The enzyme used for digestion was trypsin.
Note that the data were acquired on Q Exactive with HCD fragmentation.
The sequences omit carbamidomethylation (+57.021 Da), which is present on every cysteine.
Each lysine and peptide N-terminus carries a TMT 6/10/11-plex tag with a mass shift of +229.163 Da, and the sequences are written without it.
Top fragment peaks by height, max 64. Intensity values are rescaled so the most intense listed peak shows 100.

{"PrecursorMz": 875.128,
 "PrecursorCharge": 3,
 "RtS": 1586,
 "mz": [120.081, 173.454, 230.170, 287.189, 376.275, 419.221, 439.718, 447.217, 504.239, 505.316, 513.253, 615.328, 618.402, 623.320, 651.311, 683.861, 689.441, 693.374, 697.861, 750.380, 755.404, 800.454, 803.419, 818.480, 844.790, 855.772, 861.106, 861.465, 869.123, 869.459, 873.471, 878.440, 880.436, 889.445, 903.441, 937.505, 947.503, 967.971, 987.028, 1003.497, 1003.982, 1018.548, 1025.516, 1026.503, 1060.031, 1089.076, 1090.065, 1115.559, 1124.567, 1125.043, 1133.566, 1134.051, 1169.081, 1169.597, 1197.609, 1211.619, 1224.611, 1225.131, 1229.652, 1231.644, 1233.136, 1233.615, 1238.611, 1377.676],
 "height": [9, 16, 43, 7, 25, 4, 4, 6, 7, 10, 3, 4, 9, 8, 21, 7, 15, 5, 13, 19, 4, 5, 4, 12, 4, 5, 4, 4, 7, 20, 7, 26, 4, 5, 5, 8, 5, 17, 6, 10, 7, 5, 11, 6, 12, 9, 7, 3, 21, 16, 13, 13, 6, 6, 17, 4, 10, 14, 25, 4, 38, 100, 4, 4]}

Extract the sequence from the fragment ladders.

Taking the precursor at m/z 875.128 with its charge of 3+, we get a neutral mass of 2622.362 Da.

For the y series, read from the C-terminus and start from water plus a proton (19.018):
y1 376.275: +357.257 = K(+229.16)
y2 505.316: +129.041 = E
y3 618.402: +113.086 = L/I
y4 689.441: +71.039 = A
y5 818.480: +129.039 = E
y7 1018.548: +200.068 = tentatively A + E, order unknown
y9 1229.652: +211.104 = tentatively N + P, order unknown
The whole peptide (MH+) lies 1393.72 above the last y ion, matching a gap (residues unknown)

b series, read from the N-terminus, starting from a proton (1.007):
b1 287.189: +286.182 = G with the terminal +229.16
b2 447.217: +160.028 = C(+57.02)
b3 504.239: +57.022 = G
b4 651.311: +147.072 = F
b5 750.380: +99.069 = V
b6 878.440: +128.060 = Q
b7 1025.516: +147.076 = F
b8 1124.567: +99.051 = V
b9 1238.611: +114.044 = N

From b 1238.611, y 1229.652 and the neutral mass: 156.11 = R

So far the sequence reads GCGFVQFVNR{211.104}{200.068}EALEK, with masses in place of the unread parts. L stands for leucine or isoleucine, which have the same mass.

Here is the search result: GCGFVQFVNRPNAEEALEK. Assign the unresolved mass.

PN weighs 211.096, for the gap of 211.104.
AE weighs 200.080, for the gap of 200.068.
Peptide mass: 2622.363 Da (calculated).

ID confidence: secure
Fragment annotation: imm(F) at 120.081, cleaved tag at 230.170, b(1) at 287.189, y(1) at 376.275, a(2) at 419.221, b(2) at 447.217, b(3) at 504.239, y(2) at 505.316, y(9)^2 at 615.328, y(3) at 618.402, b(4) at 651.311, y(4) at 689.441, y(10)^2 at 693.374, b(10)^2 at 697.861, b(5) at 750.380, b(12)^2 at 803.419, y(5) at 818.480, precursor-18^3 at 869.123, precursor-17^3 at 869.459, y(13)^2 at 873.471, b(6) at 878.440, b(14)^2 at 903.441, y(14)^2 at 937.505, b(15)^2 at 967.971, y(15)^2 at 987.028, b(16)^2 at 1003.497, y(7) at 1018.548, b(7) at 1025.516, b(17)^2 at 1060.031, y(17)^2 at 1089.076, y(8)-17 at 1115.559, b(8) at 1124.567, y(18)^2 at 1169.081, y(9) at 1229.652, b(9) at 1238.611, b(10)-17 at 1377.676